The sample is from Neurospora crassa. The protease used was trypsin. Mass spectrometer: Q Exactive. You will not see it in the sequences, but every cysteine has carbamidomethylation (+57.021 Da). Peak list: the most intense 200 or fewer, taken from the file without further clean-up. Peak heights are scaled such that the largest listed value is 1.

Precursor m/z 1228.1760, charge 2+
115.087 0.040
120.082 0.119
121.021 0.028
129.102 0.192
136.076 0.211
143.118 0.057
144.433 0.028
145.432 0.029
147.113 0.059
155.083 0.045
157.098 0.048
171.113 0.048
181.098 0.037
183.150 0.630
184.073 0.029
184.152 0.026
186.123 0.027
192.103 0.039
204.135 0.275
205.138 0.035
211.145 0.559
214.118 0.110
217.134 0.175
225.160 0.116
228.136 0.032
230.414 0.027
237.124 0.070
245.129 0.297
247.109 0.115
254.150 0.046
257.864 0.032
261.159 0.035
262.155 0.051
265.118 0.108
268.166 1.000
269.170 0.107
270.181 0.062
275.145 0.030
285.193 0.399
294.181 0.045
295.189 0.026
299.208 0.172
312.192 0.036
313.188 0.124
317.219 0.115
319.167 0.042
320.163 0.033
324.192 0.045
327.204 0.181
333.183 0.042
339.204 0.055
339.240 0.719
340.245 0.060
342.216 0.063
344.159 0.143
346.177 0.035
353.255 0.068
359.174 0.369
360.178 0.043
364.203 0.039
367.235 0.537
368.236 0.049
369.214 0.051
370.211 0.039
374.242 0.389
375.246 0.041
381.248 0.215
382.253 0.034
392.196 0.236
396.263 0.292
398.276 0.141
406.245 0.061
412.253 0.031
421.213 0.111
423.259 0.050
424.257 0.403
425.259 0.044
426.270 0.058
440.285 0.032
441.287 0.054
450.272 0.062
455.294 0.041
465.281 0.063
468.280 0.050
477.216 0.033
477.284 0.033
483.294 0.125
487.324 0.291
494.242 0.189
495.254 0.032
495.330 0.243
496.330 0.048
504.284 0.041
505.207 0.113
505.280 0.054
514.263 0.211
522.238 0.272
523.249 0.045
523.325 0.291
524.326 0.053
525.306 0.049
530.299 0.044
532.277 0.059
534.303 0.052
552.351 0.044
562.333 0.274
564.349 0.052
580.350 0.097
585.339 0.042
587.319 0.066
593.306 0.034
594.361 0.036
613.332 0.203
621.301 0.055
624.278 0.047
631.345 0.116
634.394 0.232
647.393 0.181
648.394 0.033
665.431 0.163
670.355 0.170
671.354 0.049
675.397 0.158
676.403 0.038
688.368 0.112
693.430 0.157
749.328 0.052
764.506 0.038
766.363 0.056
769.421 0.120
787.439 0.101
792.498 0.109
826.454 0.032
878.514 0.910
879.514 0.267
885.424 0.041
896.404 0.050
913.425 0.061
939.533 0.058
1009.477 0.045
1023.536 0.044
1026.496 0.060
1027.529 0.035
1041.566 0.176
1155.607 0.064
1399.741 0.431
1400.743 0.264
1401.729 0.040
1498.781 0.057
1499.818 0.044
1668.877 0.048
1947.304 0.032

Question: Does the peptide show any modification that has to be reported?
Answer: No, none.

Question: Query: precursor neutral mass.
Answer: The m/z less the proton mass (1.00728), all multiplied by 2, is 2454.337 Da.

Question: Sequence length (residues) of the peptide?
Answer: 23 amino acid residues.

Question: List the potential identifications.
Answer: YTPLGVGVGIVPFNYPFFLGLGK
Conf.: 0.99

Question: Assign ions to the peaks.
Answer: int(PLG) 268.166 | y8 878.514 | int(PLGV) 367.235 | y12 1399.741 | int(PLGVG) 424.257 | y4 374.242 | int(PFN) 359.174 | int(PLGVGV) 523.325 | y5 487.324 | y2 204.135 | int(PFNY) 522.238 | y8 isotope 879.514 | y12 isotope 1400.743 | int(PFF) 392.196 | y6 634.394 | b5-18 514.263 | imm Y 136.076 | b6-18 613.332 | y1-18 129.102 | int(LGVG) 327.204 | y9 1041.566 | y3-18 299.208 | b7-18 670.355 | b3-18 344.159 | int(GVGV) 313.188 | b8-18 769.421 | imm F 120.082 | b6 631.345 | y3 317.219 | b2-18 247.109 | b7 688.368 | int(GVG) 214.118 | b2 265.118 | int(PLG) isotope 269.170 | b8 787.439 | a2 237.124 | int(LGV) 270.181 | y1 147.113 | b5 532.277 | b10-18 939.533 | int(PFFL) 505.280 | int(PLGVGV) isotope 524.326 | int(TPLG) 369.214 | int(PLGV) isotope 368.236 | b7-18 isotope 671.354 | int(TPL-18) 294.181 | int(PLGVG) isotope 425.259 | int(PFN) isotope 360.178 | y4 isotope 375.246 | a5 504.284 | int(TPL) 312.192 | y2 isotope 205.138 | b9-18 826.454 | int(GLG) 228.136 | y2-18 186.123

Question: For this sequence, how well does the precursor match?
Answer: Since the calculated m/z is 1228.1748, the error works out to +0.9 ppm.